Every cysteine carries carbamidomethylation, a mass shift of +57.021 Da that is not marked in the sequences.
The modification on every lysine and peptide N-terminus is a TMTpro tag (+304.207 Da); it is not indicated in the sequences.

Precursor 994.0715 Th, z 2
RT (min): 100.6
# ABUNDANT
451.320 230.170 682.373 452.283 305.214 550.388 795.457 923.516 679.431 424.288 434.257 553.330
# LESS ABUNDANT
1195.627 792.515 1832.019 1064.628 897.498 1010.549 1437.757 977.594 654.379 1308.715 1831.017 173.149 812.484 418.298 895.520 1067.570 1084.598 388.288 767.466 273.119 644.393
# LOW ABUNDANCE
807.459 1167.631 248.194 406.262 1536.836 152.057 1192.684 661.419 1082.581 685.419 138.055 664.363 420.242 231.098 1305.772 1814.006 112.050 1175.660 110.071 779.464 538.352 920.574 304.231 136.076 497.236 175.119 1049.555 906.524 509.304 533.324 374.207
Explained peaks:
m/z 451.320: y1
m/z 682.373: b3
m/z 452.283: b1
m/z 305.214: whole tag
m/z 550.388: y2
m/z 795.457: b4
m/z 923.516: b5
m/z 679.431: y3
m/z 424.288: a1
m/z 553.330: b2
m/z 1195.627: b8
m/z 792.515: y4
m/z 1064.628: y7
m/z 1010.549: b6
m/z 1437.757: b10
m/z 977.594: y6
m/z 654.379: a3
m/z 1308.715: b9
m/z 895.520: a5
m/z 1067.570: b7
m/z 767.466: a4
m/z 273.119: int. QSG
m/z 1167.631: a8
m/z 1536.836: b11
m/z 1192.684: y8
m/z 661.419: y3-H2O
m/z 664.363: b3-H2O
m/z 231.098: int. TE
m/z 1305.772: y9
m/z 1175.660: y8-NH3
m/z 920.574: y5
m/z 1049.555: b7-H2O
Candidate: FTELQSGQLEVK, almost certain
Modifications: only the fixed ones
Intensity explained: 68%
Bonds covered: 11 of 11
Protein: Anosmin-1 (ANOS1, P23352)
Residues the ladder does not order: none
Another precursor seems to contribute: EPLYVGGAPDFSK (2+), giving y2 538.352, b3 644.393, y3 685.419, b4 807.459, y5 897.498, b5 906.524, y8 1082.581

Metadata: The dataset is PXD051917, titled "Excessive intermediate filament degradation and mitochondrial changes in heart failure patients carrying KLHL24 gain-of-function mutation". The sample originates from Homo sapiens. Peptides were generated by digestion with trypsin. The fragmentation method was HCD, and the measurements were made on Orbitrap Exploris 480.